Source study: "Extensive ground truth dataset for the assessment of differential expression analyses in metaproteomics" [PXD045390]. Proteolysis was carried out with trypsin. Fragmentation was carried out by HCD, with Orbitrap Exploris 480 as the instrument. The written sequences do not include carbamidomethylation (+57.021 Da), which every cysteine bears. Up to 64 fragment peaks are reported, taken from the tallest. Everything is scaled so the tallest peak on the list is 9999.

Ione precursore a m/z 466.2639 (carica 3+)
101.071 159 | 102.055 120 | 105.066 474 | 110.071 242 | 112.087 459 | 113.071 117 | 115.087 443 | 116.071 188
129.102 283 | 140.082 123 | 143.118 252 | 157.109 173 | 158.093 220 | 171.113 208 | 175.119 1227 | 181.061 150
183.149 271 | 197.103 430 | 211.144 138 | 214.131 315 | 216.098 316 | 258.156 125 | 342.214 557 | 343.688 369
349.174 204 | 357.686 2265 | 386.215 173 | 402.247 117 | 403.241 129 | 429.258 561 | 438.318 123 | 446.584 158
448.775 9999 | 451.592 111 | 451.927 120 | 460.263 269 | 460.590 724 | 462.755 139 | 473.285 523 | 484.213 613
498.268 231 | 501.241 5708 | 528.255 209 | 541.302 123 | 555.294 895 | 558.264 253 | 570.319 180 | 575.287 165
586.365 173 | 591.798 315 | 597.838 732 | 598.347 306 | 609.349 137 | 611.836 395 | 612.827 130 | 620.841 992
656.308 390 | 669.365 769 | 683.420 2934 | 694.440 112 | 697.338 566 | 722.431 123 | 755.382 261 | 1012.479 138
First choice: RTQDGRPIANLR (confidence 65%); alternatively RTQDGRPIANIR (confidence 30%)
Leucine and isoleucine cannot be told apart here.
Precursor neutral mass: 1395.770 Da
Marked peaks under the best match:
  101.071 Q immonium
  112.087 R-NH3 immonium
  157.109 y1-H2O
  158.093 y1-NH3
  175.119 y1
  183.149 internal-PI-CO
  211.144 internal-PI
  214.131 internal-GR
  258.156 b2
  342.214 y6++
  349.174 b6-NH3++
  357.686 b6++
  386.215 b3
  402.247 y3
  448.775 y8++
  460.263 precursor-H2O+++
  460.590 precursor-NH3+++
  462.755 b8++
  473.285 y4
  484.213 b4-NH3
  498.268 b9++
  501.241 b4
  555.294 b10++
  558.264 b5
  570.319 y10++
  586.365 y5
  611.836 b11++
  620.841 y11++
  683.420 y6
  697.338 b6-NH3
Looks chimeric with: SQGLEQVQSHER/3 at m/z 466.57, with b2 216.098, y4 528.255, y5 656.308, y6 755.382, y8 1012.479